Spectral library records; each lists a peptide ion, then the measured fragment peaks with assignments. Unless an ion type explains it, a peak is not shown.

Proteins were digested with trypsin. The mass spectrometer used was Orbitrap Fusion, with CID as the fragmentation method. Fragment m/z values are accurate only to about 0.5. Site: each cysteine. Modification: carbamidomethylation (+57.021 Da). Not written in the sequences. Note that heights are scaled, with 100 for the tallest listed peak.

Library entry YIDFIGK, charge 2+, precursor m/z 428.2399
<pre>
- 204.23=3 (y2)
- 249.12=54 (a2)
- 277.11=24 (b2)
- 419.40=6 (precursor-H2O 2+)
- 464.29=4 (y4)
- 539.24=1 (b4)
- 579.31=100 (y5)
- 580.28=24 (y5 isotope)
- 652.32=1 (b5)
- 692.39=7 (y6)
- 693.48=2 (y6 isotope)
</pre>
How sure: very high